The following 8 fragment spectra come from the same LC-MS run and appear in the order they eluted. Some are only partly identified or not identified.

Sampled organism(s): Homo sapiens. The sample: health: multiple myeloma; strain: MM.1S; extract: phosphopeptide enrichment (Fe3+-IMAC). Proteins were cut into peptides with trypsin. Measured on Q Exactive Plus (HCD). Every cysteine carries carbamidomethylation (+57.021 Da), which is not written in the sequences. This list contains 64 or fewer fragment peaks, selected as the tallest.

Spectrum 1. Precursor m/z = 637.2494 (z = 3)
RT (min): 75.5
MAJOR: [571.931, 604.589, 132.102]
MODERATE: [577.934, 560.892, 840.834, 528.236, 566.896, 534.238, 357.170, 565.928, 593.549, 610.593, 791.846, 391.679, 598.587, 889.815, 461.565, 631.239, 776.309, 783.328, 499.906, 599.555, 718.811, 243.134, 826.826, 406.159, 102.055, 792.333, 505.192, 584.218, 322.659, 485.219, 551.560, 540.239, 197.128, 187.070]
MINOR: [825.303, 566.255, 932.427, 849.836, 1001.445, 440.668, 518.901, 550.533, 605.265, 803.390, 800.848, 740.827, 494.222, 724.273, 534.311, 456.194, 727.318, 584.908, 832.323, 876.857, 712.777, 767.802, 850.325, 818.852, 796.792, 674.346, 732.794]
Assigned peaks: none
Sequence: unassigned

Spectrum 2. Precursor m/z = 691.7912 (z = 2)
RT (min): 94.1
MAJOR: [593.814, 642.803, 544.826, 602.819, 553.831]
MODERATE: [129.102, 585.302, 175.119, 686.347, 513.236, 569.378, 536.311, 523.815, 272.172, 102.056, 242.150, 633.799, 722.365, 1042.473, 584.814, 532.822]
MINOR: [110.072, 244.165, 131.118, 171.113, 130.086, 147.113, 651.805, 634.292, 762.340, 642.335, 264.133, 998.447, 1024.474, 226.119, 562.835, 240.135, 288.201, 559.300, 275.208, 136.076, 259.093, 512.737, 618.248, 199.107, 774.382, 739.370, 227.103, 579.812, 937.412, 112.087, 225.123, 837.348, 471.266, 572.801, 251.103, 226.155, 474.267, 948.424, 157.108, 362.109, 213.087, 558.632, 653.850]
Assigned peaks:
ion	m/z
precursor-H3PO4^2+	642.803
y1-H2O	129.102
y1-NH3	130.086
y1	147.113
y2	275.208
b2	226.155
b4	474.267
Sequence: KPFTCS(+79.97)M(+15.99)CKK
Posterior probability: 40%
Lower-ranked matches: none

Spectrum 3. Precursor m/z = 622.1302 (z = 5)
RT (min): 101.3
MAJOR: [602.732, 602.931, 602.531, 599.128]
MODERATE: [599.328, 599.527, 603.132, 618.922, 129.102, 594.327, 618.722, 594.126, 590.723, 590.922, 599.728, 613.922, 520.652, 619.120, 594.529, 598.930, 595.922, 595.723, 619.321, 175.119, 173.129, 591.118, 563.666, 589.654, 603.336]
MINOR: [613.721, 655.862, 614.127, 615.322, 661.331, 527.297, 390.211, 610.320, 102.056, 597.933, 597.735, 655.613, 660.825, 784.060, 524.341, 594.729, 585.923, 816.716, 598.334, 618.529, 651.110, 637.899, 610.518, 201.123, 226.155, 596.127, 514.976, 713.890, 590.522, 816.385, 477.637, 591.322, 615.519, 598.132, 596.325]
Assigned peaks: none
Sequence: not identified

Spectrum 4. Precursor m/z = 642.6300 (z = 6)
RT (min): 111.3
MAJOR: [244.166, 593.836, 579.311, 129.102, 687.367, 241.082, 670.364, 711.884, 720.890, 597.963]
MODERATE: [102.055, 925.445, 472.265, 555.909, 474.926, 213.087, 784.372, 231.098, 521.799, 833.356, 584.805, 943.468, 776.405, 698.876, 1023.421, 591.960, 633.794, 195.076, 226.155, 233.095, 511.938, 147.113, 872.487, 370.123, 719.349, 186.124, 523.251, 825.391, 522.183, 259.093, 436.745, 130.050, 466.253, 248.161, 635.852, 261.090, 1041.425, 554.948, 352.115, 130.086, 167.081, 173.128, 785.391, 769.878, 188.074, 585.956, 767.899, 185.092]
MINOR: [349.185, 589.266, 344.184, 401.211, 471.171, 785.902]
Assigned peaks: none
Sequence: no reliable match

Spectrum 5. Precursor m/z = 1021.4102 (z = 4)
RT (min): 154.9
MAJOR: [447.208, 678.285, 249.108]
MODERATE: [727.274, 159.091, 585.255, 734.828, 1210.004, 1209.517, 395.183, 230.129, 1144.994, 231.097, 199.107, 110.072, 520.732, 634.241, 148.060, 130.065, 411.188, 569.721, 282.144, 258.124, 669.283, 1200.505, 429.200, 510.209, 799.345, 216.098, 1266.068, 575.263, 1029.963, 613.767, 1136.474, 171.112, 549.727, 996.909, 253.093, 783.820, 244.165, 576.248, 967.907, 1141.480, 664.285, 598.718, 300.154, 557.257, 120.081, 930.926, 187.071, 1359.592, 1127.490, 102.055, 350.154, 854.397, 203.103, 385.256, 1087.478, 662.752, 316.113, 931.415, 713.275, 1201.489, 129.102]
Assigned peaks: none
Sequence: unknown

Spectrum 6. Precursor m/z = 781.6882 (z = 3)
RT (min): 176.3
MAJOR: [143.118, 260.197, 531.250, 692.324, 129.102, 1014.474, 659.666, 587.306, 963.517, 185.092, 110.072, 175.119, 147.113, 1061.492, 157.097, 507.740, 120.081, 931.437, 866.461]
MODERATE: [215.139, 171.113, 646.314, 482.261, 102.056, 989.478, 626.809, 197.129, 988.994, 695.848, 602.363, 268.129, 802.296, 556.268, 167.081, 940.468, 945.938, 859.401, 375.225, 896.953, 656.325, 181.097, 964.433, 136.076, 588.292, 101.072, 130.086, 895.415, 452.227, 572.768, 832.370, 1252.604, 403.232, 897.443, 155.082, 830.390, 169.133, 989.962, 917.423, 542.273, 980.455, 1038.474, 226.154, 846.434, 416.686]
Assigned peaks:
ion	m/z
a2	143.118
y2	260.197
y9^2+	531.250
y1-H2O	129.102
y5	587.306
y9-H3PO4	963.517
y1	147.113
y9	1061.492
y8-H3PO4	866.461
b2	171.113
y9-H3PO4^2+	482.261
E immonium	102.056
y17-H3PO4^2+	945.938
y3	375.225
y6-H3PO4	656.325
y8	964.433
y1-NH3	130.086
y16-H3PO4^2+	895.415
y10-H2O^2+	572.768
b11-H3PO4^2+	542.273
Sequence: GLPSTS(+79.97)SKEDVTPPLS(+79.97)PDDLK
Posterior probability: 35%
Lower-ranked matches: GLPSTSS(+79.97)KEDVTPPLS(+79.97)PDDLK, 35%; GLPSTSSKEDVT(+79.97)PPLS(+79.97)PDDLK, 25%
Source protein: Microtubule cross-linking factor 1 (MTCL1, Q9Y4B5)
Taxon: Homo sapiens

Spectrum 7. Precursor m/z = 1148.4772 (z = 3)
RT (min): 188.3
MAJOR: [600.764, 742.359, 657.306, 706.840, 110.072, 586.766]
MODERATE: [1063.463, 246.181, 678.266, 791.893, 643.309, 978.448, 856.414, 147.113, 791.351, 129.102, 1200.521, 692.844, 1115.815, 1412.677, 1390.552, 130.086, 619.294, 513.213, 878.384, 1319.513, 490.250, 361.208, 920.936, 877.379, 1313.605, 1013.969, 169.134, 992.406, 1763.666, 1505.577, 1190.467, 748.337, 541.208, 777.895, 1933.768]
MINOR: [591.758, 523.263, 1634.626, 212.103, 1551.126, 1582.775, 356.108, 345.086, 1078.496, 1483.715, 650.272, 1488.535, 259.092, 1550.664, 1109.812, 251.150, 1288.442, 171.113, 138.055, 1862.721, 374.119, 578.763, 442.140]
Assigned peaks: none
Sequence: no peptide assigned

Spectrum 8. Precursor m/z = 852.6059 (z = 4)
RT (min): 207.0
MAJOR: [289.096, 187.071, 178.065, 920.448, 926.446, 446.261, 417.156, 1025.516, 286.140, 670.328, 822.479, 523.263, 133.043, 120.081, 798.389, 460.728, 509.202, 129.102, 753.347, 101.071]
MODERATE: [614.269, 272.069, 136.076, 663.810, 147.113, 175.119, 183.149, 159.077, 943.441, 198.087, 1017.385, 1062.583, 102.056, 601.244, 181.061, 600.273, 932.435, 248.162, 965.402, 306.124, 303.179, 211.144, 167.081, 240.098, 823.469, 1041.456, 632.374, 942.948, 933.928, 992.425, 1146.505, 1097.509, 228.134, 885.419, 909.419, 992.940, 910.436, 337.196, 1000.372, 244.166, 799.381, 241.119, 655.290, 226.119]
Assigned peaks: none
Sequence: not identified